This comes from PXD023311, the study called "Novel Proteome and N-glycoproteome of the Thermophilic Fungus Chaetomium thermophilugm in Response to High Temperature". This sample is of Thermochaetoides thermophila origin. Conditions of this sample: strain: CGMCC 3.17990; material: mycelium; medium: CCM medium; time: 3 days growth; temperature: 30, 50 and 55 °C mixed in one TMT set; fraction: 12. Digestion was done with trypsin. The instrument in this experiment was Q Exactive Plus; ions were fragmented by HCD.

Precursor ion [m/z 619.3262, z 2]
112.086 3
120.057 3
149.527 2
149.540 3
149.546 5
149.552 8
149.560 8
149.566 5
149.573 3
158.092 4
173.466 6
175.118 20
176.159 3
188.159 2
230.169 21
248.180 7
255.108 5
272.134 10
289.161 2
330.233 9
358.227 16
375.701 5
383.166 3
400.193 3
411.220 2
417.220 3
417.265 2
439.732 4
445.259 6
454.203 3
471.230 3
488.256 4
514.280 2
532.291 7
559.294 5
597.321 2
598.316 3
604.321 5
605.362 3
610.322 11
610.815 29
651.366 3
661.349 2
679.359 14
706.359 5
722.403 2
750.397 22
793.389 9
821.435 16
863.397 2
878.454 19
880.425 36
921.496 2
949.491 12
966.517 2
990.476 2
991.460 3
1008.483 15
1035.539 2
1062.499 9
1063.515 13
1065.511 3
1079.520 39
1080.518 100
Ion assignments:
175.118 → y1 +R
289.161 → y2 +N
417.220 → y4 +GA
488.256 → y5 +A
559.294 → y6 +A
706.359 → y7 +F
793.389 → y8 +S
880.425 → y9 +S
358.227 → b1 +[+229.1629]-Q
445.259 → b2 +S
532.291 → b3 +S
679.359 → b4 +F
750.397 → b5 +A
821.435 → b6 +A
878.454 → b7 +G
949.491 → b8 +A
158.092 → y1-NH3
272.134 → y2-NH3
400.193 → y4-NH3
471.230 → y5-NH3
863.397 → y9-NH3
514.280 → b3-H2O
661.349 → b4-H2O
330.233 → a1
417.265 → a2
651.366 → a4
722.403 → a5
921.496 → a8
610.322 → precursor-H2O^2+
610.815 → precursor-NH3^2+
112.086 → imm R-NH3
230.169 → whole tag
Call: [+229.1629]-QSSFAAGANR (confidence 0.99)
Calculated monoisotopic mass: 1236.6414 Da; Precursor error: -2.9 ppm; Matched intensity: 53%; Residues whose order the peaks leave open: none